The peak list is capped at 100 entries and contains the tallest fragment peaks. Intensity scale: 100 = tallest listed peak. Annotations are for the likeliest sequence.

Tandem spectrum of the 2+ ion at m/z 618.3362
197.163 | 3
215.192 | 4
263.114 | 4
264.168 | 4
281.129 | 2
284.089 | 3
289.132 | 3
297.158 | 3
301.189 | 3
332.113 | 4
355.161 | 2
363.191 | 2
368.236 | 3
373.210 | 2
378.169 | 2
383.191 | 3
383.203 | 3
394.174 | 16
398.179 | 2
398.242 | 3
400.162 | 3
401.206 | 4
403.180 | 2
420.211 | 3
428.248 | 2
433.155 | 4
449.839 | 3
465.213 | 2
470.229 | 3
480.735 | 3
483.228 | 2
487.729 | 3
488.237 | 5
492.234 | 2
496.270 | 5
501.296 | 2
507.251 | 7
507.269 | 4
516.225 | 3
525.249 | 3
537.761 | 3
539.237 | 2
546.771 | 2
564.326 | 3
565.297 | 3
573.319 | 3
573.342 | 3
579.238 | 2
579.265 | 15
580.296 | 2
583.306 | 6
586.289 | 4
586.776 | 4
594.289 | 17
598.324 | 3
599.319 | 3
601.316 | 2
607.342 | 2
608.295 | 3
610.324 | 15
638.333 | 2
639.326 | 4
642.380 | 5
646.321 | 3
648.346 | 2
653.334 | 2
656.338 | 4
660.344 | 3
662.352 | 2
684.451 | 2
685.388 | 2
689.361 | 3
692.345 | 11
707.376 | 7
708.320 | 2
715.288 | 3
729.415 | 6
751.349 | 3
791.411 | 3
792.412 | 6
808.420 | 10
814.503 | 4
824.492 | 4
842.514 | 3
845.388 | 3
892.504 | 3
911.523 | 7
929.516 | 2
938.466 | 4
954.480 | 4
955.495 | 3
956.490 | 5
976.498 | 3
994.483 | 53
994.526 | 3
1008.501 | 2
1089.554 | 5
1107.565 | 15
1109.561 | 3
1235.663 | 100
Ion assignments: 289.132 -> y5-NH3++ | 394.174 -> y3 | 428.248 -> b4 | 594.289 -> y5 | 642.380 -> b6 | 689.361 -> y6-H2O | 707.376 -> y6 | 729.415 -> b7 | 808.420 -> y7 | 824.492 -> b8-H2O | 911.523 -> b9-H2O | 994.483 -> y9 | 1089.554 -> b10 | 1107.565 -> y10 | 1235.663 -> p
ID: KLGETLSLSC[Carbamidomethyl]K [very high, 99%]
PTMs: carbamidomethylation on C10
Formula: C52H94N14O18S
Calculated monoisotopic mass: 1234.6591 Da
Precursor error: -1.0 ppm
Bond coverage: 8 of 10
Protein: Ig-like domain-containing protein (A0A673XRY0)
Measured neutral mass: 1234.658 Da
Residues whose order the peaks leave open: G3-E4, S9-C10

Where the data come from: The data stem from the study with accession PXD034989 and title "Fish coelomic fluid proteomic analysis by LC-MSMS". The proteins were cleaved with trypsin. The spectra were recorded on timsTOF Pro.